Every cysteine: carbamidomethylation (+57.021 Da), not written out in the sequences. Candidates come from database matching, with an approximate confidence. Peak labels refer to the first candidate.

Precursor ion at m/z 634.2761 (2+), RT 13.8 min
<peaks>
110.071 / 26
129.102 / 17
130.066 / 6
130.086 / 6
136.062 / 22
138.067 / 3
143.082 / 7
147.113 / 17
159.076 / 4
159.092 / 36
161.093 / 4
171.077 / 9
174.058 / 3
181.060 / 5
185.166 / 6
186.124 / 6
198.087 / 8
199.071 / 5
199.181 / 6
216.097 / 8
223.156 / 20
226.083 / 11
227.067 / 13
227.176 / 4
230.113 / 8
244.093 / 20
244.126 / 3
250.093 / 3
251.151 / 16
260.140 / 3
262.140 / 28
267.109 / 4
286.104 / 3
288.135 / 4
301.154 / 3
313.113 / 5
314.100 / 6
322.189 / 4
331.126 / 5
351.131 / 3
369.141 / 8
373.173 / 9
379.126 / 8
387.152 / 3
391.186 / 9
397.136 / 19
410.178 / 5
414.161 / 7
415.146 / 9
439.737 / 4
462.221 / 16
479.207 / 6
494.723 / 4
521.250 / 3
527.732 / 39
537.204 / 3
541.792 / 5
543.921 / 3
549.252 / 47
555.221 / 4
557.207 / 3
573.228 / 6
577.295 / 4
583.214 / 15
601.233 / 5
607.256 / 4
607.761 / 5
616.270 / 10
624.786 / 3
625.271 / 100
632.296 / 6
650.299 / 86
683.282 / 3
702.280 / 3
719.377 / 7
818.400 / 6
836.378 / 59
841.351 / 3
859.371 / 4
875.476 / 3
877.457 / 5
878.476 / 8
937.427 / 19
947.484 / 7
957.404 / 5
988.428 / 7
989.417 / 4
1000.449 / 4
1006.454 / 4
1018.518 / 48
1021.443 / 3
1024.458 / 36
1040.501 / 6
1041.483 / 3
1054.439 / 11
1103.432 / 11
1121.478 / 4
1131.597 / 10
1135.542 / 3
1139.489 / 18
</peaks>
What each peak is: y1-H2O = 129.102; y1-NH3 = 130.086; y1 = 147.113; internal-SA = 159.076; W immonium = 159.092; a2 = 216.097; b2-H2O = 226.083; b2-NH3 = 227.067; b2 = 244.093; internal-TW-CO = 260.140; y2 = 262.140; internal-TW = 288.135; b3-H2O = 313.113; b3-NH3 = 314.100; b3 = 331.126; y3-H2O = 373.173; y3 = 391.186; y7-NH3++ = 410.178; b4-H2O = 414.161; b4-NH3 = 415.146; y4 = 462.221; y5 = 549.252; precursor-H2O++ = 625.271; y6-H2O = 632.296; y6 = 650.299; b6-NH3 = 702.280; y7 = 836.378; y8 = 937.427; y9-H2O = 1006.454; y9 = 1024.458; b10-H2O = 1103.432; y10-H2O = 1121.478; y10 = 1139.489
Likeliest peptide: QDSTWTSAEDK
Confidence: 0.99
Modifications: none | Molecular formula: C52H78N14O23 | Precursor error: +1.0 ppm | Explained intensity: 56% | Bond coverage: 10 of 10 | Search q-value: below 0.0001 | Protein's organism: Mus musculus | Stretches of unproven order: none

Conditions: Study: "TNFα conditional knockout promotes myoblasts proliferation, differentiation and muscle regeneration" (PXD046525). Sample origin: Mus musculus. Sample conditions: material: primary myoblasts; genotype: floxed control (Tnf flox); time: 2 days differentiation; extract: cytoplasmic protein fraction. Enzyme used for proteolysis: trypsin. For these measurements the instrument was Orbitrap Exploris 480 and fragmentation was done by HCD.